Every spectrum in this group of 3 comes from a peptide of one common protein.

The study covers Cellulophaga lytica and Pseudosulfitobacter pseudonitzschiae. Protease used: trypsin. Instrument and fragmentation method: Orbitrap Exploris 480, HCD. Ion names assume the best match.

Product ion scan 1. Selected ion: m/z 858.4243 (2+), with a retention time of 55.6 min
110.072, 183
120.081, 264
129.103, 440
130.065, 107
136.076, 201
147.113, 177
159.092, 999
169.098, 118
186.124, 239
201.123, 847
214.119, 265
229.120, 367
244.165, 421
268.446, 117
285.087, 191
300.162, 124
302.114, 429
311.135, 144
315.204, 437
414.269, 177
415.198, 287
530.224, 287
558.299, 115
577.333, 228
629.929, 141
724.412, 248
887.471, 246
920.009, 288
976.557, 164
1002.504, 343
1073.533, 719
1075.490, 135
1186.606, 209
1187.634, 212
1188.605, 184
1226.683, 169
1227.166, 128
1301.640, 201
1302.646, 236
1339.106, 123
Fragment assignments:
- y1, 147.113
- y2, 244.165
- y3, 315.204
- y4, 414.269
- y5, 577.333
- y6, 724.412
- y7, 887.471
- y8, 1002.504
- y9, 1073.533
- y10, 1186.606
- y11, 1301.640
- b2, 229.120
- b3, 415.198
- b4, 530.224
- y1-H2O, 129.103
- a2, 201.123
- int(AP), 169.098
- int(WD), 302.114
- imm F, 120.081
- imm Y, 136.076
- imm W, 159.092
- y11 isotope, 1302.646
Peptide candidates:
1. DIWDLADYFYVAPK (very high)

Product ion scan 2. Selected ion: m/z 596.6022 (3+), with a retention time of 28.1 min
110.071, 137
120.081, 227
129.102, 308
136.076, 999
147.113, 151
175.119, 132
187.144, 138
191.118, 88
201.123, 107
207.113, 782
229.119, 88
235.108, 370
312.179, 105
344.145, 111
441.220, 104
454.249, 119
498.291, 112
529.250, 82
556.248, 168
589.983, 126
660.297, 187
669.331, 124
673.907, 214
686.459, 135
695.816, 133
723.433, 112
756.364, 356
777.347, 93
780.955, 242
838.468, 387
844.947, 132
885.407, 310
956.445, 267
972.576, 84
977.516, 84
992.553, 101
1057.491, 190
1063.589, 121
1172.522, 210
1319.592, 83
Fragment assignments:
- y1, 175.119
- y2, 312.179
- y3, 441.220
- y4, 556.248
- y5, 669.331
- y6, 756.364
- y7, 885.407
- y8, 956.445
- y9, 1057.491
- y9++, 529.250
- y10, 1172.522
- y11, 1319.592
- y11++, 660.297
- y12++, 695.816
- y13++, 777.347
- b2, 235.108
- a2, 207.113
- int(SL), 201.123
- int(LD), 229.119
- imm H, 110.071
- imm F, 120.081
- imm Y, 136.076
Peptide candidates:
1. AYYAFDTAESLDEHR (very high)

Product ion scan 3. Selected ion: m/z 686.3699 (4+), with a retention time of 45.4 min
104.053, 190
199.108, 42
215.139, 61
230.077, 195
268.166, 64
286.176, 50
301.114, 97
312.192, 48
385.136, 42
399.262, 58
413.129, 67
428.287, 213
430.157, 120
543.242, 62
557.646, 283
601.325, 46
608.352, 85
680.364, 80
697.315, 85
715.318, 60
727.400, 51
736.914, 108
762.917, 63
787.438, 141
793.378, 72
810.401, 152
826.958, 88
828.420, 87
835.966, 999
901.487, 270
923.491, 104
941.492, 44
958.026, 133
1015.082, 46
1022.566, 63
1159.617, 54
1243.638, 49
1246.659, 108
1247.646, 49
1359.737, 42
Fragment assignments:
- y4, 428.287
- y8, 923.491
- y9, 1022.566
- y10, 1159.617
- y11, 1246.659
- y12, 1359.737
- y13++, 736.914
- y14++, 787.438
- y15++, 835.966
- y15+++, 557.646
- y16++, 901.487
- y16+++, 601.325
- y17++, 958.026
- b2, 230.077
- b3, 301.114
- b4, 430.157
- b5, 543.242
- b7, 715.318
- b9, 941.492
- y15-H2O++, 826.958
- b4-NH3, 413.129
- b7-H2O, 697.315
- b8-H2O, 810.401
- int(PT), 199.108
- int(TL), 215.139
- int(IAT-H2O), 268.166
- int(IAT), 286.176
- int(PTI), 312.192
- int(IATL), 399.262
- imm M, 104.053
Peptide candidates:
1. DNAEIATLLMPTILSHVQETHPLAK (very high)

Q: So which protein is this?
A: Glutamate--tRNA ligase (gltX, F0RHB1, Cellulophaga lytica).

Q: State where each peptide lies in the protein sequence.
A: AYYAFDTAESLDEHR (105-119), DNAEIATLLMPTILSHVQETHPLAK (350-374), DIWDLADYFYVAPK (394-407).

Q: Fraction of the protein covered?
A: 11%, that is 54 of 503 residues.